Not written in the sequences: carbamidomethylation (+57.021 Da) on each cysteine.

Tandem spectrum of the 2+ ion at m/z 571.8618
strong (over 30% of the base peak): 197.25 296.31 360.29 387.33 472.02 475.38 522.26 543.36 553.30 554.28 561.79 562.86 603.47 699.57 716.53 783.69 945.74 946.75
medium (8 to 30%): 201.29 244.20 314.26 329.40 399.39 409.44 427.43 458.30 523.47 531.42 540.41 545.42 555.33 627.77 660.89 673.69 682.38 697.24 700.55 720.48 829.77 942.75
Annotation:
  201.29 b2
  244.20 y2-NH3
  296.31 b3-H2O
  314.26 b3
  360.29 y3
  399.39 a4
  409.44 b4-H2O
  427.43 b4
  458.30 y4-NH3
  472.02 y8++
  475.38 y4
  540.41 b5
  603.47 y5
  716.53 y6
  783.69 b7
  829.77 y7
  942.75 y8
Possible peptides: {"VTLLIKDVNK": "99%"}
PTMs: none | Formula: C52H95N13O15 | Cleavages seen: 6 of 9 | Taxon: Mus musculus | Precursor neutral mass: 1141.709 Da | Order taken from the database: V1-T2, V8-K10

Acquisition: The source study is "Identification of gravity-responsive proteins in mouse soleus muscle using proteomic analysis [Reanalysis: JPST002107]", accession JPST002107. The sample was sourced from Mus musculus. Protease for the digest: trypsin. Instrument: LTQ Orbitrap Elite, CID. Fragment masses are of low resolution, good to about 0.5 m/z.